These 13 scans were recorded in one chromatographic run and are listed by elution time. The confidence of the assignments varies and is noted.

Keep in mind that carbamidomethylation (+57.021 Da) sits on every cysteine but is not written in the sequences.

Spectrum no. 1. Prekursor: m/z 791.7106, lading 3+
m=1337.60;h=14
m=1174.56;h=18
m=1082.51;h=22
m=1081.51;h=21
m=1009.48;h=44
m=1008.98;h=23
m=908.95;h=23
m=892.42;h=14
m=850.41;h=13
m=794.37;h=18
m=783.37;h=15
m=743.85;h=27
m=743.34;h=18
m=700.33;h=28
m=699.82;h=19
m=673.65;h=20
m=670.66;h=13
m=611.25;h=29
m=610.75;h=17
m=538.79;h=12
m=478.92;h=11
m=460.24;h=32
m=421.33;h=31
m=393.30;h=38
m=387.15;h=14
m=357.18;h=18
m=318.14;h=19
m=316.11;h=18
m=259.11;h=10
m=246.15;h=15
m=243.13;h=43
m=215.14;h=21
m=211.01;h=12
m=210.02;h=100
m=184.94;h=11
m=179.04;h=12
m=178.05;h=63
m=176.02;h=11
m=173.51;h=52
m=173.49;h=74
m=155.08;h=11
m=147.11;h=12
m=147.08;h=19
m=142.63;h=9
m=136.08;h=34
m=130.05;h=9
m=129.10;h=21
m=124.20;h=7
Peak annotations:
147.11 → y1
460.24 → y4
1081.51 → y9
699.82 → y12(2+)
743.34 → y13(2+)
850.41 → y15(2+)
1008.98 → y18(2+)
243.13 → b2
357.18 → b3
129.10 → y1-H2O
215.14 → a2
318.14 → internal PGY
136.08 → imm Y
700.33 → y12(2+) isotope
743.85 → y13(2+) isotope
1009.48 → y18(2+) isotope
1082.51 → y9 isotope
Suggested sequence: IENPGYLTSPGYPHSYHPSEK - 90%
Share of listed intensity explained: 36%

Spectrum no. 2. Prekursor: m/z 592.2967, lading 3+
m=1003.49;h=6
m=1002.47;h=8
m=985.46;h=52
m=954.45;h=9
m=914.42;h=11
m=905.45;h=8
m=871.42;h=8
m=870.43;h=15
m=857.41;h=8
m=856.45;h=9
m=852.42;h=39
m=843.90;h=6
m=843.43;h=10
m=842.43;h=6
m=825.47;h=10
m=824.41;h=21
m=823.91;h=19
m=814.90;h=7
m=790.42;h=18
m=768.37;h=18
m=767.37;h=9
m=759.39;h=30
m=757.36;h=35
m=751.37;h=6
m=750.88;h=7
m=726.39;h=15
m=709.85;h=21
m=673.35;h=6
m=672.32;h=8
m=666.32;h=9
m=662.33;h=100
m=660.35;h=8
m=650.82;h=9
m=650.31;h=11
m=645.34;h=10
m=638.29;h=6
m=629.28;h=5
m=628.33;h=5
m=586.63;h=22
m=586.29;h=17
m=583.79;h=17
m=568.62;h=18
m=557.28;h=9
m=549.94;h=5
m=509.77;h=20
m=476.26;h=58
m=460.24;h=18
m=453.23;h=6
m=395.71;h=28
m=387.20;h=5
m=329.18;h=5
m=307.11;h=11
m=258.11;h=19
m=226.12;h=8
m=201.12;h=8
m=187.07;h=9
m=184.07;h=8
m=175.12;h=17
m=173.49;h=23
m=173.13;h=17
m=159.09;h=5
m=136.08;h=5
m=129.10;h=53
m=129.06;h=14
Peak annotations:
175.12 → y1
476.26 → y4
662.33 → y6
790.42 → y7
395.71 → y7(2+)
905.45 → y8
453.23 → y8(2+)
509.77 → y9(2+)
645.34 → y11(2+)
709.85 → y12(2+)
759.39 → y13(2+)
823.91 → y14(2+)
852.42 → y15(2+)
568.62 → y15(3+)
129.06 → b2
258.11 → b3
757.36 → b7
870.43 → b8
985.46 → b9
557.28 → b10(2+)
650.31 → b12(2+)
387.20 → y7-NH3(2+)
750.88 → y13-NH3(2+)
814.90 → y14-H2O(2+)
843.43 → y15-H2O(2+)
843.90 → y15-NH3(2+)
583.79 → b11-H2O(2+)
842.43 → a8
586.29 → precursor-H2O(3+)
586.63 → precursor-NH3(3+)
187.07 → internal GE
824.41 → y14(2+) isotope
Suggested sequence: AGEVERDLDKADGMIR - 99%
Share of listed intensity explained: 66%

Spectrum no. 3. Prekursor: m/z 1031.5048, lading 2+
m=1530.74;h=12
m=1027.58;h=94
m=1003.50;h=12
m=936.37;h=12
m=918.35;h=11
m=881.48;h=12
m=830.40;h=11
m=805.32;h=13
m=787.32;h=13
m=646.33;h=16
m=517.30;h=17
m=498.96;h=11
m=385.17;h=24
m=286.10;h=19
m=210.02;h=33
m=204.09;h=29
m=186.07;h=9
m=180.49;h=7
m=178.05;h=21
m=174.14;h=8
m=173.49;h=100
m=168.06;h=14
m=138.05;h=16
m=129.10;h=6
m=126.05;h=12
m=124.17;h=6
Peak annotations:
517.30 → y4
646.33 → y5
1027.58 → y9
805.32 → b8
936.37 → b9
129.10 → y1-H2O
286.10 → b3-H2O
385.17 → b4-H2O
787.32 → b8-H2O
918.35 → b9-H2O
Suggested sequence: DTSVEGSEMVPGKVELQEK - 90%
Share of listed intensity explained: 42%

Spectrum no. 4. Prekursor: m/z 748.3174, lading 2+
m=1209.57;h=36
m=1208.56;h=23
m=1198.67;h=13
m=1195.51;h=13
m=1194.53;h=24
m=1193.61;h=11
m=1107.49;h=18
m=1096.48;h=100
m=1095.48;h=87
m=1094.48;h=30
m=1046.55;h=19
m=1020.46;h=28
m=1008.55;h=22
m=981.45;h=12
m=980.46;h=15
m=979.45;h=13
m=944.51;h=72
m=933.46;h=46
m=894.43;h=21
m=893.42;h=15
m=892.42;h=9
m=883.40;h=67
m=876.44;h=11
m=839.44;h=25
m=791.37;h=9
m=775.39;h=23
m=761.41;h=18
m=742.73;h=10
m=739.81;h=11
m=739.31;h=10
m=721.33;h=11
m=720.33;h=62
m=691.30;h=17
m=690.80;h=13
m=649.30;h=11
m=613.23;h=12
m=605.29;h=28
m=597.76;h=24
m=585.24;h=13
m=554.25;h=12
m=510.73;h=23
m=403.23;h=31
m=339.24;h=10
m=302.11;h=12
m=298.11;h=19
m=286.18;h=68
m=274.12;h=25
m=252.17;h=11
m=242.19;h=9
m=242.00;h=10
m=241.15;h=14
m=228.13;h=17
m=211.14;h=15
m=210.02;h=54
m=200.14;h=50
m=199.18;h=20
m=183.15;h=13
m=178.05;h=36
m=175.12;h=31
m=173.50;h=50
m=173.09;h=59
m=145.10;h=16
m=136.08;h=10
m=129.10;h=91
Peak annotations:
175.12 → y1
403.23 → y3
649.30 → y5
720.33 → y6
883.40 → y7
1020.46 → y8
510.73 → y8(2+)
1107.49 → y9
554.25 → y9(2+)
1194.53 → y10
597.76 → y10(2+)
690.80 → y11(2+)
302.11 → b2
613.23 → b5
274.12 → a2
585.24 → a5
739.31 → precursor-H2O(2+)
739.81 → precursor-NH3(2+)
136.08 → imm Y
691.30 → y11(2+) isotope
Suggested sequence: DWSSHYAMDLDR - 99%
Share of listed intensity explained: 27%

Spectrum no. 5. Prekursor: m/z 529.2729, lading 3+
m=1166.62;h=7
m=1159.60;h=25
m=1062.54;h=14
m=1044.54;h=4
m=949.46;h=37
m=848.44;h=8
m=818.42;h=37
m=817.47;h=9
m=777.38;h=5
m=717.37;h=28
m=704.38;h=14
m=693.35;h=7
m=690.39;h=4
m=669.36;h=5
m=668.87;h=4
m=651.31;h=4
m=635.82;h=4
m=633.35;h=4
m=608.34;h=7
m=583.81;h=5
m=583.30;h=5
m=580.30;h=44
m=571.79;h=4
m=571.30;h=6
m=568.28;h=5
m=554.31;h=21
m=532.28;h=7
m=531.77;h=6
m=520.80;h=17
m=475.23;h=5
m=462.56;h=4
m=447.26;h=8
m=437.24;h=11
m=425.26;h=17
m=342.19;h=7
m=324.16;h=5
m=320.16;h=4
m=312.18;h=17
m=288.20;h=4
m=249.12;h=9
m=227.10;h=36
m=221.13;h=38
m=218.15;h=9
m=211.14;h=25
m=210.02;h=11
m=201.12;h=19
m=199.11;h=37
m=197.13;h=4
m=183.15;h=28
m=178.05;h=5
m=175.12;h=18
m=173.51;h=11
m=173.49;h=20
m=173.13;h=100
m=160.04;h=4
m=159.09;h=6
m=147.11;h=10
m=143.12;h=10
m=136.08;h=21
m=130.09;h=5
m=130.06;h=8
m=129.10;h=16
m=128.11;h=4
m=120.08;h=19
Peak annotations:
175.12 → y1
312.18 → y2
425.26 → y3
554.31 → y4
717.37 → y5
818.42 → y6
949.46 → y7
475.23 → y7(2+)
1062.54 → y8
531.77 → y8(2+)
1159.60 → y9
580.30 → y9(2+)
693.35 → y11(2+)
462.56 → y11(3+)
201.12 → b2
1044.54 → y8-H2O
571.30 → y9-H2O(2+)
571.79 → y9-NH3(2+)
635.82 → y10-H2O(2+)
173.13 → a2
183.15 → internal LP-CO
199.11 → internal PE-CO
211.14 → internal LP
227.10 → internal PE
324.16 → internal PEP
342.19 → internal PLM
437.24 → internal LPEP
568.28 → internal PEPLM
136.08 → imm Y
Suggested sequence: SLPEPLMTYELHR - 99%
Share of listed intensity explained: 66%

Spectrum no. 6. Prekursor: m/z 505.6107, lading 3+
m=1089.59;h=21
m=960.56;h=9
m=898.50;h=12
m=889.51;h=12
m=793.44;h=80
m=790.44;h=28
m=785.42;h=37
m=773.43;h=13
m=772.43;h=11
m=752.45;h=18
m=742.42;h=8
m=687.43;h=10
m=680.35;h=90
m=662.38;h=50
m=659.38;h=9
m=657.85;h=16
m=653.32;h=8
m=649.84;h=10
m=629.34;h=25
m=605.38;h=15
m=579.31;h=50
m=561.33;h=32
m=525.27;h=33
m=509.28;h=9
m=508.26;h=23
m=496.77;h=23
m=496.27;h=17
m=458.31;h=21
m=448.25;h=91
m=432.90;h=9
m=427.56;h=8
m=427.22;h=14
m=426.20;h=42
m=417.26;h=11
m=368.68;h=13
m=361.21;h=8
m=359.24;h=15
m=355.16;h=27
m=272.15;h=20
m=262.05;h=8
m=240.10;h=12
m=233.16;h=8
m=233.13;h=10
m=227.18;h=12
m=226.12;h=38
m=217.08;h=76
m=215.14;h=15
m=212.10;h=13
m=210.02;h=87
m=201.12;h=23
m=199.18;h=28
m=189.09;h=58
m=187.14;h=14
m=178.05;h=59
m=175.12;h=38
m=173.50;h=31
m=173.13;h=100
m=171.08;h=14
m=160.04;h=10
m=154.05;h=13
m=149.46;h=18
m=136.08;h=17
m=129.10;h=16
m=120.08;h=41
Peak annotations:
175.12 → y1
448.25 → y4
561.33 → y5
662.38 → y6
790.44 → y7
889.51 → y8
960.56 → y9
1089.59 → y10
657.85 → y12(2+)
201.12 → b2
772.43 → y7-H2O
173.13 → a2
355.16 → internal PQE
426.20 → internal PQEA
525.27 → internal PQEAV
653.32 → internal PQEAVQ
Suggested sequence: SIPQEAVQTLSSVR - 99%
Share of listed intensity explained: 32%

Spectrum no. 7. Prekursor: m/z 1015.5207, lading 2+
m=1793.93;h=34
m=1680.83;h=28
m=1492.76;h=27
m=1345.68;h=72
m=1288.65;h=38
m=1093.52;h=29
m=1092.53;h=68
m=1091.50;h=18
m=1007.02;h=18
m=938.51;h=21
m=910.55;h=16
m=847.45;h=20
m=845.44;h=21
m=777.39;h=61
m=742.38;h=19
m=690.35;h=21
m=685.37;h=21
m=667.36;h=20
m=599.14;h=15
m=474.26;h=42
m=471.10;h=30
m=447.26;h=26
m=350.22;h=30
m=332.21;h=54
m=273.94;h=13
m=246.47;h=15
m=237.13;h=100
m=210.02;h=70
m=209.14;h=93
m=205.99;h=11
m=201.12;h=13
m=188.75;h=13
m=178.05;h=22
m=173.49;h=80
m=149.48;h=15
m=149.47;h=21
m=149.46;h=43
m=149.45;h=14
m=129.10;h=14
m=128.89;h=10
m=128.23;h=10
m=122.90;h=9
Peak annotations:
1092.53 → y10
1288.65 → y12
1345.68 → y13
1492.76 → y14
1680.83 → y16
1793.93 → y17
237.13 → b2
350.22 → b3
685.37 → b6
742.38 → b7
938.51 → b9
332.21 → b3-H2O
667.36 → b6-H2O
209.14 → a2
1007.02 → precursor-NH3(2+)
201.12 → internal LS
Suggested sequence: HVLSTFGPVPEFSGATVER - 90%
Share of listed intensity explained: 50%

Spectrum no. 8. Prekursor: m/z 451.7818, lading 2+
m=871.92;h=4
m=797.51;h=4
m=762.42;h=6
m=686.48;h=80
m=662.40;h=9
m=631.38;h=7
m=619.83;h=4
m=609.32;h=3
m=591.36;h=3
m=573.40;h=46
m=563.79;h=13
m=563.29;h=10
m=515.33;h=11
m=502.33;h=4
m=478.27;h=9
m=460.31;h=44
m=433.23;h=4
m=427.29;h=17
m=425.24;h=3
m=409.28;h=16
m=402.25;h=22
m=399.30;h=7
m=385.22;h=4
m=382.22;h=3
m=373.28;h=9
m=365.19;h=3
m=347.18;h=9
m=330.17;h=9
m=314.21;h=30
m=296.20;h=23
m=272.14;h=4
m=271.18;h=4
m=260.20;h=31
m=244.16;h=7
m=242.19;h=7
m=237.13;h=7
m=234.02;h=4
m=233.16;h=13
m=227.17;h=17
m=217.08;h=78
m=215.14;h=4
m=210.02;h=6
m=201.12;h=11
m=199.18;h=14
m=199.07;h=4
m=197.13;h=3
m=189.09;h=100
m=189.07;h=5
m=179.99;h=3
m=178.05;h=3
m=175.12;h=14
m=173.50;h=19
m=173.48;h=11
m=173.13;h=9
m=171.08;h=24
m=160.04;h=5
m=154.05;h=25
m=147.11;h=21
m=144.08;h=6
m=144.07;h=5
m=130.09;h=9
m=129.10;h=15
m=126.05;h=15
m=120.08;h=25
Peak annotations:
147.11 → y1
260.20 → y2
373.28 → y3
460.31 → y4
573.40 → y5
686.48 → y6
217.08 → b2
330.17 → b3
129.10 → y1-H2O
130.09 → y1-NH3
242.19 → y2-H2O
797.51 → y7-H2O
199.07 → b2-H2O
425.24 → b4-H2O
189.09 → a2
173.13 → internal LS-CO
199.18 → internal LL-CO
201.12 → internal LS
227.17 → internal LL
296.20 → internal LLS-H2O
314.21 → internal LLS
427.29 → internal LLSL
Suggested sequence: SELLSLLK - 99%
Share of listed intensity explained: 61%

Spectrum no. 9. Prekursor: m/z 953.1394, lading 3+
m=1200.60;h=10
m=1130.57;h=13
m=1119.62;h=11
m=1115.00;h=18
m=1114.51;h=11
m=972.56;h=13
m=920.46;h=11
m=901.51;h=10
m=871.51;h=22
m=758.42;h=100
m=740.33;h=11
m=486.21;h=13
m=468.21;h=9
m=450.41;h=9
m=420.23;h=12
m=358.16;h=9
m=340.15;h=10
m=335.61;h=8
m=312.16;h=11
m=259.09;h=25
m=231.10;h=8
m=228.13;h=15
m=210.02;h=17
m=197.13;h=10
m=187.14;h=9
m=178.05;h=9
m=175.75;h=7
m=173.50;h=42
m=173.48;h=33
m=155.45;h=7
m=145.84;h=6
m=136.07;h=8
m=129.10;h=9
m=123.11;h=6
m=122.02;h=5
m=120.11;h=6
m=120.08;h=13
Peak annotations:
420.23 → y3
758.42 → y7
871.51 → y8
972.56 → y9
1119.62 → y10
259.09 → b2
358.16 → b3
486.21 → b4
129.10 → y1-H2O
340.15 → b3-H2O
468.21 → b4-H2O
231.10 → a2
228.13 → internal VQ
120.08 → imm F
Suggested sequence: EEVQITEVHSQEGSGQFTLPGALCLK - 90%
Share of listed intensity explained: 49%

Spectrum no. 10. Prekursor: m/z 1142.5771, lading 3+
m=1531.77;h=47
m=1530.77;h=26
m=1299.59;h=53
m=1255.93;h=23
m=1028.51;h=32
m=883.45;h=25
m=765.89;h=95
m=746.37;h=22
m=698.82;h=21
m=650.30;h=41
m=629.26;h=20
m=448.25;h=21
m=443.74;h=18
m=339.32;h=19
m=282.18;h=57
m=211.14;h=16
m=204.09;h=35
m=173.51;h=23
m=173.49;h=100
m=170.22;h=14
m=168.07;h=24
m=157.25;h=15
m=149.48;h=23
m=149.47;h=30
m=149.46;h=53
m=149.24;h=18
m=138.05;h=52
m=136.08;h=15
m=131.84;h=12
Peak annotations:
746.37 → y7
1530.77 → y14
765.89 → y14(2+)
1299.59 → b11
650.30 → b11(2+)
698.82 → b12(2+)
282.18 → internal PIA
136.08 → imm Y
1531.77 → y14 isotope
Suggested sequence: HDQIASQEYNIPIATTLPPNYLSIQDPTSAK - 60% / something unlisted - 40%

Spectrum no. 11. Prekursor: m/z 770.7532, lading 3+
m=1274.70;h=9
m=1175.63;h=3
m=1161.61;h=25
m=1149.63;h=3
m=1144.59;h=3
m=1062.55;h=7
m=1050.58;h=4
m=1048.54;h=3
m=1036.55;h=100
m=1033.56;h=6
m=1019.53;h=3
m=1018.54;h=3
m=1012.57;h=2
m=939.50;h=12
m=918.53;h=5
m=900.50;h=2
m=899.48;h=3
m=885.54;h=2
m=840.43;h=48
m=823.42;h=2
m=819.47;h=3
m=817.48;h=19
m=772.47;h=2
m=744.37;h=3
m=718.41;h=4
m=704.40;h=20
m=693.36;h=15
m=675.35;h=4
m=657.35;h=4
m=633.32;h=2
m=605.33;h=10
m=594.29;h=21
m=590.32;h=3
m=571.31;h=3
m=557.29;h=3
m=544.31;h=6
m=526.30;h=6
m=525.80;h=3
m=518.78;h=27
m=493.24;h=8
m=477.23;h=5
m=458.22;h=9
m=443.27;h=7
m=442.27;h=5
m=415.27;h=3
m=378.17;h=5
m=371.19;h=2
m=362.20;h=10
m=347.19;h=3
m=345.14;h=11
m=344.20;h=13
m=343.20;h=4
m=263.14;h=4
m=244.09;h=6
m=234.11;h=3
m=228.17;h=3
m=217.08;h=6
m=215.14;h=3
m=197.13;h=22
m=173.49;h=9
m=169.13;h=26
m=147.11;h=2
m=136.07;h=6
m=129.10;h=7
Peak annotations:
147.11 → y1
362.20 → y3
493.24 → y4
594.29 → y5
693.36 → y6
840.43 → y7
939.50 → y8
1036.55 → y9
518.78 → y9(2+)
1149.63 → y10
228.17 → b2
343.20 → b3
442.27 → b4
605.33 → b5
704.40 → b6
817.48 → b7
918.53 → b8
1033.56 → b9
1161.61 → b10
1274.70 → b11
1018.54 → b18(2+)
129.10 → y1-H2O
344.20 → y3-H2O
675.35 → y6-H2O
1019.53 → y9-NH3
1144.59 → b10-NH3
169.13 → internal PV-CO
197.13 → internal PV
215.14 → internal IT
217.08 → internal TD
244.09 → internal DQ
263.14 → internal VY
345.14 → internal TDQ
378.17 → internal DVY
443.27 → internal PVFV
458.22 → internal ITDQ
477.23 → internal DVYV
544.31 → internal PVFVT
136.07 → imm Y
Suggested sequence: VKDVYVITDQIPVFVTMSQK - 99%
Share of listed intensity explained: 85%

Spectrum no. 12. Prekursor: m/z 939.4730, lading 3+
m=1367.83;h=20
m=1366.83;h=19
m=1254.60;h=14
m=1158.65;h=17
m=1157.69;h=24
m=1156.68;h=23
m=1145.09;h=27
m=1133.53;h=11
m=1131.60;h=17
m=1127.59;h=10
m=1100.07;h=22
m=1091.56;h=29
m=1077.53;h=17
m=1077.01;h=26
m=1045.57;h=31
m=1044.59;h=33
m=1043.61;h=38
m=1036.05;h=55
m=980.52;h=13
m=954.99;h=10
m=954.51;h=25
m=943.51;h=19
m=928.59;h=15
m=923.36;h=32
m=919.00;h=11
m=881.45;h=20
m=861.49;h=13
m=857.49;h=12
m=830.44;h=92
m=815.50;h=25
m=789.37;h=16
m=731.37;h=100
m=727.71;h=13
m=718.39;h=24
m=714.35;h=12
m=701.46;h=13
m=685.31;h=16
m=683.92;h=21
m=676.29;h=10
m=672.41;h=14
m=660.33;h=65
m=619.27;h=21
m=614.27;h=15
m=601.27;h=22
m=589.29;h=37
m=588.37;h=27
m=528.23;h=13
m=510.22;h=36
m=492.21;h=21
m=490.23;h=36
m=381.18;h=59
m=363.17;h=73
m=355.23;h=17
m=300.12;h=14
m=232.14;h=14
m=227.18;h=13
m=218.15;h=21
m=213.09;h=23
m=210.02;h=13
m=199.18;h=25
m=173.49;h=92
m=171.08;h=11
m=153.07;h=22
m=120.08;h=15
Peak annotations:
218.15 → y2
588.37 → y6
701.46 → y7
815.50 → y8
928.59 → y9
1043.61 → y10
1156.68 → y11
1366.83 → y13
683.92 → y13(2+)
1145.09 → y23(2+)
528.23 → b5
381.18 → b4-H2O
510.22 → b5-H2O
300.12 → internal SDP
355.23 → internal LAVA
1157.69 → y11 isotope
1367.83 → y13 isotope
Suggested sequence: (-17.03)-QVSTEPSSTSSSSSDPILDLNISLAVAK - 90%
Share of listed intensity explained: 25%

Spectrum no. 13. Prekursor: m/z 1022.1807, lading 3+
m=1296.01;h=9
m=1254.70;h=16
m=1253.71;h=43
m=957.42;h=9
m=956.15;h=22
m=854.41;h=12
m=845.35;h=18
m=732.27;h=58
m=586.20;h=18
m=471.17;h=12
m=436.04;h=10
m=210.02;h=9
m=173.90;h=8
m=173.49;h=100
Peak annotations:
732.27 → y7
845.35 → y8
1253.71 → b12
471.17 → internal PEDE
586.20 → internal PEDED
Suggested sequence: APLPPPLPEEVIPQPDSSLEILPEDEDGA - 60% / something unlisted - 40%

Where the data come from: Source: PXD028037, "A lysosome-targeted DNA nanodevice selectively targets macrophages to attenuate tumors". Biological source: Mus musculus. The peptides come from proteins digested with trypsin. Note that the data were acquired on Orbitrap Fusion Lumos with HCD fragmentation.